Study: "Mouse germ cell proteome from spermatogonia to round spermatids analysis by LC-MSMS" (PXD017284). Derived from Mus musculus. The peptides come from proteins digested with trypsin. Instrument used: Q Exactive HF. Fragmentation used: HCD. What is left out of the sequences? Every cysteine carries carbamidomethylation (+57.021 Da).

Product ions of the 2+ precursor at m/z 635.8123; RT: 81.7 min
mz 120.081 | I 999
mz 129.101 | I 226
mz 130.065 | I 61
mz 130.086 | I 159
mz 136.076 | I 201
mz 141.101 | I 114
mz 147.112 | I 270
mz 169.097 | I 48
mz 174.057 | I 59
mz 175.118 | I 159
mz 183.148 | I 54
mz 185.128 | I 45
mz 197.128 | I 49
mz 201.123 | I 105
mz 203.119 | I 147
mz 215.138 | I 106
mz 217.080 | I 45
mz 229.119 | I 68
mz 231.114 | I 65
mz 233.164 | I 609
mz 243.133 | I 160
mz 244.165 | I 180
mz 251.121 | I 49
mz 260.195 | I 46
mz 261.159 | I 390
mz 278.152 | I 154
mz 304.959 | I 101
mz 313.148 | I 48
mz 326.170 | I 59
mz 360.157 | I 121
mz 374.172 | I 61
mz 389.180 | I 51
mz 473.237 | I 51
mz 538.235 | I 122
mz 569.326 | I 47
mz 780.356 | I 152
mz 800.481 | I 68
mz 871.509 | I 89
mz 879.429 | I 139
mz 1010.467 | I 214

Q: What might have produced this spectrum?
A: LFMVEIMEMK (0.99)

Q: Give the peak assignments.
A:
| m/z | ion |
|---|---|
| 120.081 | imm(F) |
| 129.101 | y1-H2O+ |
| 130.086 | y1-NH3+ |
| 147.112 | y1+ |
| 201.123 | int(VE-CO) |
| 203.119 | int(MV-CO) |
| 215.138 | int(EI-CO) |
| 229.119 | int(VE) |
| 231.114 | int(MV) |
| 233.164 | a2+ |
| 243.133 | int(EI) |
| 261.159 | b2+ |
| 278.152 | y2+ |
| 360.157 | int(MVE) |
| 374.172 | int(EIM) |
| 389.180 | y3-H2O+ |
| 538.235 | y4+ |
| 780.356 | y6+ |
| 879.429 | y7+ |
| 1010.467 | y8+ |

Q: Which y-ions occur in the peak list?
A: y1, y2, y4, y6, y7 and y8.

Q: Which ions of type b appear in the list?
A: b2.

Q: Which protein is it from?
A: T-complex protein 1 subunit zeta (Cct6a, P80317), residues 188 to 197.